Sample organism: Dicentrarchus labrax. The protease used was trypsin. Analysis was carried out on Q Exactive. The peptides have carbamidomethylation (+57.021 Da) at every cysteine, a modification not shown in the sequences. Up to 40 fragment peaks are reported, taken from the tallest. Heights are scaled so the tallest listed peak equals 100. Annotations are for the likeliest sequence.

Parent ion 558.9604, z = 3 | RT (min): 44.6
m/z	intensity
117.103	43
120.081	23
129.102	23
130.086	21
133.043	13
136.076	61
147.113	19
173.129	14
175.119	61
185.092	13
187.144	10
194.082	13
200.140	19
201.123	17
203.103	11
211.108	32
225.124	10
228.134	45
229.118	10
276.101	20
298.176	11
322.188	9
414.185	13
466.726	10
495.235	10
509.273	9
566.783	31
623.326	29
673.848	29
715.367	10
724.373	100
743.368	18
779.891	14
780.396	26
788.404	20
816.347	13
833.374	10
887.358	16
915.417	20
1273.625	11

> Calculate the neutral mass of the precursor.
1673.859 Da = 3 × (m/z − 1.00728).

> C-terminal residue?
Arginine (R)

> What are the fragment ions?
y1+ +R 175.119; y6+ 833.374; y7++ +V 466.726; y9++ +TV 566.783; y10++ +L 623.326; y11++ +T 673.848; y12++ +T 724.373; y13++ +Q 788.404; b2+ +VQ 228.134; y6-NH3+ 816.347; y7-NH3+ 915.417; y12-H2O++ 715.367; y13-NH3++ 779.891; b2-NH3+ 211.108; a2+ 200.140; int TV-CO 173.129; int TT-H2O 185.092; int TV 201.123; int TT 203.103; int VE 229.118

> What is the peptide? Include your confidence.
VQTTLTVVEEERDR
Estimated confidence: confident, 99%

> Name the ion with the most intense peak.
Identity of m/z 724.373: y12++ - the last 12 residues (TTLTVVEEERDR), charge 2+.